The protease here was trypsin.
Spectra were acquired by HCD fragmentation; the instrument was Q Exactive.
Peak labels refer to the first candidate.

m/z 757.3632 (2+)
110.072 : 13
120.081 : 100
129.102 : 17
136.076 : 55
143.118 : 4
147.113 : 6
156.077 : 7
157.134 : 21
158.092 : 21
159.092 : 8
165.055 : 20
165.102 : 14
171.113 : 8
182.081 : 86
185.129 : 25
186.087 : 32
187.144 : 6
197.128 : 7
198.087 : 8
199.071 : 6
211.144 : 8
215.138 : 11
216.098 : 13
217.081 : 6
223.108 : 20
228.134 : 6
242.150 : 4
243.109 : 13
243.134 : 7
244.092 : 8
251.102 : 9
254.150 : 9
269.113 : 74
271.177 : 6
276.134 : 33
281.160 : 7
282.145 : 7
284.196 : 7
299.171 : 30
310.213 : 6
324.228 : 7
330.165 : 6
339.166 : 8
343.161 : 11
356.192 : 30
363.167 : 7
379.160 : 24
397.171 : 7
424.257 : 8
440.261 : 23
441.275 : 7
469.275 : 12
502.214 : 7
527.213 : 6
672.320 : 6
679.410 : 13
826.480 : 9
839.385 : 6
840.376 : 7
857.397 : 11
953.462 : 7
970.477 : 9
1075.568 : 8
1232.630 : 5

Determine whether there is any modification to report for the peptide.
No, there is none to report.

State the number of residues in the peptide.
It has 14 residues.

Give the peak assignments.
120.081 imm(F), 136.076 imm(Y), 143.118 int LG-CO, 157.134 int AL-CO, 158.092 a2, 171.113 int LG, 182.081 y1, 185.129 int AL, 186.087 b2, 198.087 int QS-H2O, 199.071 int SE-H2O, 215.138 int EL-CO, 216.098 int QS, 217.081 int SE, 228.134 int GLG, 242.150 int ALG, 243.134 int EL, 251.102 y2-H2O, 269.113 y2, 271.177 a3, 276.134 int FQ, 281.160 b3-H2O, 282.145 b3-NH3, 284.196 int LGL, 299.171 b3, 330.165 int SEL, 339.166 b4-NH3, 343.161 int GLGD, 356.192 b4, 363.167 int FQS, 379.160 y3-H2O, 397.171 y3, 469.275 b5, 527.213 y4-NH3, 839.385 b9-H2O, 840.376 b9-NH3, 857.397 b9, 953.462 b10-NH3, 970.477 b10

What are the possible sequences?
NALGLGDSELFQSY
Match confidence: 0.99
Not ruled out: -

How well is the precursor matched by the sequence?
That is an error of +1.5 ppm, since the calculated m/z is 757.3621.

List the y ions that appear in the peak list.
y1, y2 and y3.